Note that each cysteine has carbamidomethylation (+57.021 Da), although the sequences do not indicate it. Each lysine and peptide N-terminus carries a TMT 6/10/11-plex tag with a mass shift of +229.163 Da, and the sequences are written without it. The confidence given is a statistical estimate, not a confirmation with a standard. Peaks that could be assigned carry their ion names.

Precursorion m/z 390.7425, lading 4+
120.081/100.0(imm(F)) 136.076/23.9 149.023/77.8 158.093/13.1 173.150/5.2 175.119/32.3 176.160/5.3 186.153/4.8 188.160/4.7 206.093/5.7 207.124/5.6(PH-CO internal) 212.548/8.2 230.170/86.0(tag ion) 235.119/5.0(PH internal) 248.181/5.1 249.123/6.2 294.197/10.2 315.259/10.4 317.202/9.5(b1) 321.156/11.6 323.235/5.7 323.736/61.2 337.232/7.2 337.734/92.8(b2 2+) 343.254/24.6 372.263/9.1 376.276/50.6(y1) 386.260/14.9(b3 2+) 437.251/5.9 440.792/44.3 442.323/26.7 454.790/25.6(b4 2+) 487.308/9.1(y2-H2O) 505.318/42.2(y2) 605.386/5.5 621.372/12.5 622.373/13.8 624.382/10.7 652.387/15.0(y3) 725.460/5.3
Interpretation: SKPHFEK (99%)
Modifications: only the fixed ones | Theoretical neutral mass: 1558.9440 Da | Intensity explained: 50% | Bond coverage: 6 of 6 | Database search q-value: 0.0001 | Organism: Mus musculus | Neutral mass: 1558.941 Da | Residues the ladder does not order: none

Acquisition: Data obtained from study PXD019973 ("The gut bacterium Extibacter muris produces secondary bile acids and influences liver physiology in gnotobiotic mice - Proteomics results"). Species: Mus musculus. The sample: material: liver. Cleavage enzyme: trypsin. Instrument used: Q Exactive HF.